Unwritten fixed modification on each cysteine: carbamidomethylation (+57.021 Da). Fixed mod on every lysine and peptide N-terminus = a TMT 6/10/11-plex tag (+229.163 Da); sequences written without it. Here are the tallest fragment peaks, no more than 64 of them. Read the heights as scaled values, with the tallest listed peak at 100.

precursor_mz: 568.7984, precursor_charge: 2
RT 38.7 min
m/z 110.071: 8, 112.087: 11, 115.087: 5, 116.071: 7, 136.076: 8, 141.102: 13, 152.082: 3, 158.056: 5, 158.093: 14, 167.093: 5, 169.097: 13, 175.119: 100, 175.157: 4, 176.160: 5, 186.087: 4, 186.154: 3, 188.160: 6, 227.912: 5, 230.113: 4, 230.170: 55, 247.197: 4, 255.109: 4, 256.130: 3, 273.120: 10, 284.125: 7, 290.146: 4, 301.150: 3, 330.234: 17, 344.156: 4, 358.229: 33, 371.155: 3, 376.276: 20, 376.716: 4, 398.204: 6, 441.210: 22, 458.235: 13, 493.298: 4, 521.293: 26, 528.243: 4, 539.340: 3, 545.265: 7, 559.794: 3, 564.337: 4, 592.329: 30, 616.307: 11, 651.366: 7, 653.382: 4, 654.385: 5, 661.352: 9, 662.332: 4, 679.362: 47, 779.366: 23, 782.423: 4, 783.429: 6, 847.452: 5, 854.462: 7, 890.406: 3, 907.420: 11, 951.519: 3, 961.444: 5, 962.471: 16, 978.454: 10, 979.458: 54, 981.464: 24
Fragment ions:
175.12 y1
290.15 y2
458.24 y4
545.27 y5
616.31 y6
779.37 y7
358.23 b1
521.29 b2
592.33 b3
679.36 b4
847.45 b6
962.47 b7
158.09 y1-NH3
273.12 y2-NH3
344.16 y3-NH3
441.21 y4-NH3
528.24 y5-NH3
661.35 b4-H2O
662.33 b4-NH3
330.23 a1
493.30 a2
564.34 a3
651.37 a4
559.79 p-H2O^2+
141.10 internal PA-CO
169.10 internal PA
256.13 internal ASP
284.13 internal PAD
371.16 internal SPAD
112.09 immonium R-NH3
136.08 immonium Y
230.17 intact tag
Candidate: QYASPADR
Assignment confidence: secure
Cleavages seen: 6 of 7
Protein match: 18S rRNA aminocarboxypropyltransferase (TSR3, Q9UJK0)
Residues: 104-111
Taxon: Homo sapiens
Precursor neutral mass: 1135.582 Da
Residues whose order the peaks leave open: P5-A6

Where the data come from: Species: Homo sapiens. Recorded for this sample: strain: HEK293; material: cell lysate; treatment: anti-myc co-immunoprecipitation (PMP22 bait); extract: anti-myc immunoprecipitate; method: TMT 6-plex, MudPIT LC-MS/MS. The proteins had been digested by trypsin. Fragmentation = HCD.